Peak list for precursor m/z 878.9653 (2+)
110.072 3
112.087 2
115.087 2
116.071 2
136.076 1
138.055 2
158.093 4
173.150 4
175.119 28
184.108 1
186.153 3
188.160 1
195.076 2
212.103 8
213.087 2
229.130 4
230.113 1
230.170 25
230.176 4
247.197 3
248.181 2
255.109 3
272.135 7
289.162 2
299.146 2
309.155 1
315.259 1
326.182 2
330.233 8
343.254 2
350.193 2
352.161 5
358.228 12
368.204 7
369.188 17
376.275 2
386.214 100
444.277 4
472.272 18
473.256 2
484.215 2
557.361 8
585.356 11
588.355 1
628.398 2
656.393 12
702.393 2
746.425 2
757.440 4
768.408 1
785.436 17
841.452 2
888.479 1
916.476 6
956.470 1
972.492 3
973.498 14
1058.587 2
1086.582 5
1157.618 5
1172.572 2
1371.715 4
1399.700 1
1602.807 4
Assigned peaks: 175.12 (y1 +R); 289.16 (y2 +N); 386.21 (y3 +P); 841.45 (y8); 972.49 (y9 +M); 1172.57 (y11 +AE); 1399.70 (y13 +NL); 358.23 (b1 +(+229.16)-Q); 472.27 (b2 +N); 585.36 (b3 +L); 656.39 (b4 +A); 785.44 (b5 +E); 916.48 (b6 +M); 973.50 (b7 +G); 1086.58 (b8 +L); 1157.62 (b9 +A); 1371.72 (b11 +VD); 158.09 (y1-NH3); 272.14 (y2-NH3); 368.20 (y3-H2O); 369.19 (y3-NH3); 484.22 (y4-NH3); 768.41 (b5-NH3); 956.47 (b7-NH3); 330.23 (a1); 444.28 (a2); 557.36 (a3); 628.40 (a4); 757.44 (a5); 888.48 (a6); 1058.59 (a8); 184.11 (PN-CO internal); 212.10 (PN internal); 213.09 (DP internal); 112.09 (immonium R-NH3); 230.17 (cleaved tag)
Peptide candidates:
1. (+229.16)-QNLAEMGLAVDPNR (0.99)
Modified residues: a TMT 6/10/11-plex tag on the N-terminus | Molecular formula: C71[13C]4H126N21[15N]O24S | Organism: Homo sapiens | Measured neutral mass: 1755.916 Da

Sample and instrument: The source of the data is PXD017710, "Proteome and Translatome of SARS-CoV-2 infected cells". Material from Homo sapiens was analysed. The peptides result from digestion with trypsin. MS/MS on Q Exactive HF, fragmentation by HCD.